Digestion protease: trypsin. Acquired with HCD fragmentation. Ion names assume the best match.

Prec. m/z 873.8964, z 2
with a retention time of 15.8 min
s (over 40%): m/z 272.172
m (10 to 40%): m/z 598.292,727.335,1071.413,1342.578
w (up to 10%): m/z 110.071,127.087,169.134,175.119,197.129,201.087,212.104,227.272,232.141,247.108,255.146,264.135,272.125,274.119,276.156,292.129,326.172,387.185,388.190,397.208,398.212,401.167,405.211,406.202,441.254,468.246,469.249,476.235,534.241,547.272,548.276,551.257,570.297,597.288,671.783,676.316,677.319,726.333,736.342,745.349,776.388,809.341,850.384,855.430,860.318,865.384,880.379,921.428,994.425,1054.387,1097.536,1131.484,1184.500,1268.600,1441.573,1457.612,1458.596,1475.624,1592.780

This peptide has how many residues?
15 residues.

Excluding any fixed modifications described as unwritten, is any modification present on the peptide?
No, none to report.

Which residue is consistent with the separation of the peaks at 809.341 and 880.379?
Between the peaks lies a gap of 71.038, matching alanine (A), for which the residue mass is 71.037.

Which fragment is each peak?
175.119 y1 +R | 272.172 y2 +P | 809.341 y7 | 880.379 y8 +A | 994.425 y9 +N | 1131.484 y10 +H | 1342.578 y12 +PN | 292.129 b2 +QY | 405.211 b3 +L | 1475.624 b13 | 255.146 y2-NH3 | 274.119 b2-H2O | 388.190 b3-NH3 | 736.342 b6-NH3 | 850.384 b7-NH3 | 921.428 b8-NH3 | 1457.612 b13-H2O | 1458.596 b13-NH3 | 264.135 a2 | 865.384 precursor-NH3^2 | 212.104 PN internal | 534.241 PNHNA internal | 110.071 immonium H

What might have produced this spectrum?
QYLPNHNAGSYDDPR, probability 99%

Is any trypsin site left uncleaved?
There are none.

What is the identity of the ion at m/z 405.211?
m/z 405.211 is assigned as b3, that is, the first 3 residues (QYL), charge 1+.

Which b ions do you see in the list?
b2, b3 and b13.

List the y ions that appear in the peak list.
y1, y2, y7, y8, y9, y10 and y12.